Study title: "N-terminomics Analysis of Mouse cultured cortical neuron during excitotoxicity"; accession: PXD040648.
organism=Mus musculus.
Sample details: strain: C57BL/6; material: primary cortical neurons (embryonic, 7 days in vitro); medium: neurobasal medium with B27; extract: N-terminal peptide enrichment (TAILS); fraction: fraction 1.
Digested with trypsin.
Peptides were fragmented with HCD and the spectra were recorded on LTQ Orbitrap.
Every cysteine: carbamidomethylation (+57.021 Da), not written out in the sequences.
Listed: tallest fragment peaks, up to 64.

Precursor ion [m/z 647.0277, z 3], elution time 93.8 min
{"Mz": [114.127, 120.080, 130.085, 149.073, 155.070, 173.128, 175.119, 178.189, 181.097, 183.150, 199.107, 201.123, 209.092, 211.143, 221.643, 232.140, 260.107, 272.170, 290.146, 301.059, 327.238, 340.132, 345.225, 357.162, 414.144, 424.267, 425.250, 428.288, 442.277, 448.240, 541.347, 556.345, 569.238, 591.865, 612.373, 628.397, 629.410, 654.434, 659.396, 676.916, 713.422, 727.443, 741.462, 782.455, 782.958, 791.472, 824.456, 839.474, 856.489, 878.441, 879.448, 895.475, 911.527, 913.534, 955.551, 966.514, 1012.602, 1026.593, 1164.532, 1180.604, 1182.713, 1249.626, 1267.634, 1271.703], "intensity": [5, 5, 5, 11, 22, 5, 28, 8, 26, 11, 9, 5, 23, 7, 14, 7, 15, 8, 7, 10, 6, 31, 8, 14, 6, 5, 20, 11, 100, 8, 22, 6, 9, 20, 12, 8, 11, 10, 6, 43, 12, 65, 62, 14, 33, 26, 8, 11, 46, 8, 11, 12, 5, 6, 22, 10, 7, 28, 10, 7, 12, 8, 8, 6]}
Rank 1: EPMQTGIK(+28.03)AVDSLVPIGR
How sure: likely, 70%
Not ruled out: EPMQTGLK(+28.03)AVDSLVPIGR, long shot, 20%
Precursor neutral mass: 1938.061 Da
Interpreted peaks (top candidate): 173.128 = internal SL-CO, 175.119 = y1, 183.150 = internal PI-CO, 199.107 = a2, 201.123 = internal SL, 209.092 = b2-H2O, 211.143 = internal PI, 221.643 = y4++, 232.140 = y2, 260.107 = internal MQ, 327.238 = internal GIK(+28.03), 340.132 = b3-H2O, 345.225 = y3, 357.162 = internal PMQ, 424.267 = y4-H2O, 425.250 = y4-NH3, 428.288 = internal TGIK(+28.03), 442.277 = y4, 448.240 = b8-H2O++, 541.347 = y5, 569.238 = b5-H2O, 591.865 = y11++, 654.434 = y6, 676.916 = y13++, 727.443 = y14++, 741.462 = y7, 782.958 = y15-NH3++, 791.472 = y15++, 856.489 = y8, 895.475 = b8-H2O, 955.551 = y9, 966.514 = b9-H2O, 1026.593 = y10, 1180.604 = b11-H2O, 1182.713 = y11, 1267.634 = b12-H2O